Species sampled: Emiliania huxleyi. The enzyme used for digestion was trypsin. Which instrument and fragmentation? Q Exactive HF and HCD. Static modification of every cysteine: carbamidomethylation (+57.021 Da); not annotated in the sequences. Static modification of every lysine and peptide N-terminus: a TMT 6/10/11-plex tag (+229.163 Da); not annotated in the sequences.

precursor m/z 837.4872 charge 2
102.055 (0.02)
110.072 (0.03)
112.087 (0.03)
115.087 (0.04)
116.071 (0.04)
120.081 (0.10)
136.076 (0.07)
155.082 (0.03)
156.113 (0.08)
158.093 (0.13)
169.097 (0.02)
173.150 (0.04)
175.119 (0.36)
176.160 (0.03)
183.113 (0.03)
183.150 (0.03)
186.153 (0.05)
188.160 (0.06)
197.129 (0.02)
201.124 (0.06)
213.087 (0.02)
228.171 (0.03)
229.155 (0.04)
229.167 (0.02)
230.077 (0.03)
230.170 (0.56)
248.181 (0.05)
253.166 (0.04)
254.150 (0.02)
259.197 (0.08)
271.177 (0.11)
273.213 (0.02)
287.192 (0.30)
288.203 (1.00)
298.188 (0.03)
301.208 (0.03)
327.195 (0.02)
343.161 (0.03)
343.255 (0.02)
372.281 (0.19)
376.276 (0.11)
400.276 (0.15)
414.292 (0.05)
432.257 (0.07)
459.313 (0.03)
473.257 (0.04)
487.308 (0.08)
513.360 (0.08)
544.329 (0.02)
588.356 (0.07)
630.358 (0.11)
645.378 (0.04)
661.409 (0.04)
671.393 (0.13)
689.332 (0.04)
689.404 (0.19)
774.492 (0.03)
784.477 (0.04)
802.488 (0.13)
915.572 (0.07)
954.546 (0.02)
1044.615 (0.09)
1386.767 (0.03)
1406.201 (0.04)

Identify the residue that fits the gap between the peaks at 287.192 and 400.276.
The spacing comes out at 113.084. That corresponds to leucine or isoleucine (L/I), residue mass 113.084.

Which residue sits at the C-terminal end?
R = arginine.

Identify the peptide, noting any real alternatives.
GISTTIIELGGDLR, confident

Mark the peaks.
y1+ 175.119, y2+ 288.203, y6+ 630.358, b1+ 287.192, b2+ 400.276, b3+ 487.308, b4+ 588.356, b5+ 689.404, b6+ 802.488, b7+ 915.572, b8+ 1044.615, b12+ 1386.767, y1-NH3+ 158.093, y2-NH3+ 271.177, b5-H2O+ 671.393, b6-H2O+ 784.477, a1+ 259.197, a2+ 372.281, a3+ 459.313, a5+ 661.409, a6+ 774.492, int(IS-H2O) 183.113, int(IS) 201.124, int(GGD) 230.077, int(LGGD) 343.161, imm(E) 102.055, imm(R-NH3) 112.087, intact tag 230.170

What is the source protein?
Uncharacterized protein (EMIHUDRAFT_102665, R1DSI4), residues 1248 to 1261; the same sequence is also encoded elsewhere (other genes: 1).

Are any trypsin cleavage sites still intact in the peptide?
Missed cleavages: none.

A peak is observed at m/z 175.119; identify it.
The ion y1+ gives the peak at m/z 175.119; it corresponds to the last residue (R), charge 1+.